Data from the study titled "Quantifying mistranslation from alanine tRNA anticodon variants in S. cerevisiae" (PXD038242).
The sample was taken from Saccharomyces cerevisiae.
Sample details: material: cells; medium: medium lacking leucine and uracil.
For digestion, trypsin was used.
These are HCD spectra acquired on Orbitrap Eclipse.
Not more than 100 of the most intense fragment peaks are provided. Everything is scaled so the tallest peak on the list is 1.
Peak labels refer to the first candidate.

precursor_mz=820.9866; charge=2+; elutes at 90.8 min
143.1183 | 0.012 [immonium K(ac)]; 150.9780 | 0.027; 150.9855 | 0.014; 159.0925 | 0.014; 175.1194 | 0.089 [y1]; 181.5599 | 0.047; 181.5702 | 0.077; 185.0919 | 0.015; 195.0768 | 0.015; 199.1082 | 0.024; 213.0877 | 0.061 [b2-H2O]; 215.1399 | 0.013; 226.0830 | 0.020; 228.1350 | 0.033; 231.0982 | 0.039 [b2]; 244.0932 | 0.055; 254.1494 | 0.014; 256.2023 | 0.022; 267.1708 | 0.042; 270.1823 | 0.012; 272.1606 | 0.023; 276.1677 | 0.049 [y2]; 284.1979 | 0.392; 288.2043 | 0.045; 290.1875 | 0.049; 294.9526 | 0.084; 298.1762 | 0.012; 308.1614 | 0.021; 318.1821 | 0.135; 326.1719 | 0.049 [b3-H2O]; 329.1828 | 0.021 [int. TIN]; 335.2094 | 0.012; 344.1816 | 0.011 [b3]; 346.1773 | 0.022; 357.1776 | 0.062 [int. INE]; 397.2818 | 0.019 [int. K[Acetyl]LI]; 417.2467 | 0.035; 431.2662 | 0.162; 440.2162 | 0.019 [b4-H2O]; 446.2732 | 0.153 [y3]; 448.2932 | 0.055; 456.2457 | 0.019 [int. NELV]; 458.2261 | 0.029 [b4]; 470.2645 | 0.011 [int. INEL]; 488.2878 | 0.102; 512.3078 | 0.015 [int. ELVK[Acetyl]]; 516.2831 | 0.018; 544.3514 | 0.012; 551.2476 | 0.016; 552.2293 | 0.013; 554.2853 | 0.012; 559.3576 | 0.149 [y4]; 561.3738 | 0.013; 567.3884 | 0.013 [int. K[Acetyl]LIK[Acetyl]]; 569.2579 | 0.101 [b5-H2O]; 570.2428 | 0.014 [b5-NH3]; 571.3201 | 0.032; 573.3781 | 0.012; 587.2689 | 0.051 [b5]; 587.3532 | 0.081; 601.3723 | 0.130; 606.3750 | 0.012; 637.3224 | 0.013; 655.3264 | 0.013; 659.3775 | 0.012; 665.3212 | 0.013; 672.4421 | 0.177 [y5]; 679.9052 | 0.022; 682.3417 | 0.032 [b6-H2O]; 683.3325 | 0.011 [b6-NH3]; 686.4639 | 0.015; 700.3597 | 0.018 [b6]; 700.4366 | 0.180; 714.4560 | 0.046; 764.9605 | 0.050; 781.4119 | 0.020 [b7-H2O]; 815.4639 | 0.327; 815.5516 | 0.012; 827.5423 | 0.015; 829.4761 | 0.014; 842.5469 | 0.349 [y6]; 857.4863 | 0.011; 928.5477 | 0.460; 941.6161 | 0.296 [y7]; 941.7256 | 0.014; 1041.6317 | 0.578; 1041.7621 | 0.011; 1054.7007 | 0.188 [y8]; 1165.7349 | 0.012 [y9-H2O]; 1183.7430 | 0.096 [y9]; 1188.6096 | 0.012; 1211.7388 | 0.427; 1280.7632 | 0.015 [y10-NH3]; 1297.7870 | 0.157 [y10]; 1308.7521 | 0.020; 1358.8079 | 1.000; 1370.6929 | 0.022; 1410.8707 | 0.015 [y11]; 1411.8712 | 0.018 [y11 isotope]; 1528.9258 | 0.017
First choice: ETINELVK[Acetyl]LIK[Acetyl]TR (probable)
Modified residues: acetylation on K8 and acetylation on K11; Calculated monoisotopic mass: 1639.9509 Da; Precursor mass error: +4.7 ppm; Intensity explained: 31%; Protein match: 2-(3-amino-3-carboxypropyl)histidine synthase subunit 2 (DPH2, P32461); Residues: 319-331; Order not fixed by the main ion series: E1-T2